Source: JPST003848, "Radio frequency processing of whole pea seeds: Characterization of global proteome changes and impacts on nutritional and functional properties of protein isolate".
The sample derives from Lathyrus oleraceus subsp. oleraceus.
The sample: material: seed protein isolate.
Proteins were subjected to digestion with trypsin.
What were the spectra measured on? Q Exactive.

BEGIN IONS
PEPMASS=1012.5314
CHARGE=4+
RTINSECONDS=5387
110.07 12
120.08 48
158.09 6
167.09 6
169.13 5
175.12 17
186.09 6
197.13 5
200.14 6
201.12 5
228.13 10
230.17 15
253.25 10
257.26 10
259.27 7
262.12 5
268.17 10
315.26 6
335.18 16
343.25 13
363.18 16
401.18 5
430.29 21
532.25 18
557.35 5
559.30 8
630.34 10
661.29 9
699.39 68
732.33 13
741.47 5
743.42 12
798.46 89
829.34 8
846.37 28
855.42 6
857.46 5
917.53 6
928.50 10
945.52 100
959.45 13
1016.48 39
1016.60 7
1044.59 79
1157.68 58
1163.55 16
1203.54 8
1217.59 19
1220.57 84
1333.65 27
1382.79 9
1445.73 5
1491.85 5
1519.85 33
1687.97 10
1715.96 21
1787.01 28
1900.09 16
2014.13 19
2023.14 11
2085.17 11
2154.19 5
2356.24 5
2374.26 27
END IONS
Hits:
1. (tmt)-LSPGDVFVIPAGHPVAINASSDLNLIGFGINAENNER, probability 0.99
Mods: a TMT 6/10/11-plex tag on the N-terminus
Monoisotopic mass: 4046.1064 Da
Mass error: -2.5 ppm
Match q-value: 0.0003
Order taken from the database: P3-D5, P10-G12, P14-V15, S20-D22, L23-L25, N34-E36
Annotated peaks: 110.07 (immonium H); 120.08 (immonium F); 158.09 (y1-NH3); 169.13 (int PV-CO); 175.12 (y1); 186.09 (int NA); 197.13 (int PV); 200.14 (int IN-CO); 228.13 (int IN); 230.17 (cleaved tag); 262.12 (int GFG); 268.17 (int PVA); 315.26 (a1); 343.25 (b1); 363.18 (int PAGH); 401.18 (y3-NH3); 430.29 (b2); 532.25 (y4); 559.30 (int PAGHPV); 661.29 (y5); 699.39 (b5); 732.33 (y6); 798.46 (b6); 829.34 (y7-NH3); 846.37 (y7); 917.53 (a7); 945.52 (b7); 959.45 (y8); 1016.48 (y9); 1016.60 (a8); 1044.59 (b8); 1157.68 (b9); 1163.55 (y10); 1203.54 (y11-NH3); 1220.57 (y11); 1333.65 (y12); 1382.79 (b12); 1445.73 (y28(2+)); 1491.85 (a13); 1519.85 (b13); 1687.97 (a15); 1715.96 (b15); 1787.01 (b16); 1900.09 (b17); 2014.13 (b18); 2085.17 (b19); 2154.19 (b20-H2O); 2356.24 (b22-H2O); 2374.26 (b22)